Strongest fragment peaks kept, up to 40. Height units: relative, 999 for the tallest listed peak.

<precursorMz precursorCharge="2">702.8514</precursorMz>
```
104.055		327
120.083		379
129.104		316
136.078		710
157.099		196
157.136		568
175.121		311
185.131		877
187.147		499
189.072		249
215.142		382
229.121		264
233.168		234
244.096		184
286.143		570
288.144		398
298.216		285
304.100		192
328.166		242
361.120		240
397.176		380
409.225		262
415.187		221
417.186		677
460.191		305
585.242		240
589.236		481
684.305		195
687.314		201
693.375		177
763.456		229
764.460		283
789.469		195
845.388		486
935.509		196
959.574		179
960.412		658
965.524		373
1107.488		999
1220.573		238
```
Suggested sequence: ALIFDSAYDAYR [99%]
Mods: none
Formula: C65H93N15O20
Monoisotopic mass: 1403.6721 Da
Error: +11.5 ppm
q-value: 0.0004
Observed mass: 1403.688 Da
Ion assignments:
1107.488 y9
185.131 b2
136.078 Imm-Y
960.412 y8
157.136 a2
845.388 y7
120.083 Imm-F
175.121 y1
298.216 b3
409.225 y3
1220.573 y10
687.314 y5

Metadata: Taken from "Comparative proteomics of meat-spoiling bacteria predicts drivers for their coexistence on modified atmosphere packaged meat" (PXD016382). Recorded for this sample: material: bacterial cells; medium: meat simulation medium; time: exponential growth phase. Cleaved with trypsin. Fragmentation by HCD; spectra measured on Q Exactive HF-X.